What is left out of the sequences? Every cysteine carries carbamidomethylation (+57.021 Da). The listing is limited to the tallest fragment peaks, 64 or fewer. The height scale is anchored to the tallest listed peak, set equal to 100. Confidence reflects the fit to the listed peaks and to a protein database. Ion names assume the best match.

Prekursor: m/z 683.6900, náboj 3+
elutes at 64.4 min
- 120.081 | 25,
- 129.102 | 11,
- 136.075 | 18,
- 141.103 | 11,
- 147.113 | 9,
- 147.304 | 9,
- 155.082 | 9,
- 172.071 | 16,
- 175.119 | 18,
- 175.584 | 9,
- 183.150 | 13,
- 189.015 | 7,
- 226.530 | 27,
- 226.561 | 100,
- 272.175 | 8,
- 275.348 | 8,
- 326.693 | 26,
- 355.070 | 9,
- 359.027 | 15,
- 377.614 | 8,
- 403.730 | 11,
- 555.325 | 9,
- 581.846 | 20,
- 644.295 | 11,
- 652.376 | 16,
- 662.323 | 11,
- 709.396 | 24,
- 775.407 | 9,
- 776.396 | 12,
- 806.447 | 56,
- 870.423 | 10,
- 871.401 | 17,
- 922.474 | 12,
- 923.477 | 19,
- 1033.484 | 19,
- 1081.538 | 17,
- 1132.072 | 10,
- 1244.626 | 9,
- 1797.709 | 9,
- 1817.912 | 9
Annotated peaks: 175.119 y1 +R | 555.325 y5 | 652.376 y6 +P | 326.693 y6^2+ | 709.396 y7 +G | 806.447 y8 +P | 403.730 y8^2+ | 1033.484 b9 | 923.477 y17-H2O^2+ | 662.323 b12-NH3^2+ | 120.081 immonium F | 136.075 immonium Y
Possible peptides:
1) ANSAYIHEFPLPGPPPVSR: very likely, 90%
Modified residues: none
Molecular formula: C95H141N25O26
Calculated monoisotopic mass: 2048.0480 Da
Error: +0.1 ppm
Protein match: K Homology domain-containing protein (FOMPIDRAFT_1024915, S8FH79)
Location: 391-409
Order taken from the database: A1-F9, P10-L11, P15-S18

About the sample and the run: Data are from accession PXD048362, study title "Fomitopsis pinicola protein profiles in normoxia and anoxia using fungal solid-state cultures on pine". The sample material stems from Fomitopsis pinicola. Proteolytic enzyme: trypsin. Instrument: Orbitrap Exploris 480.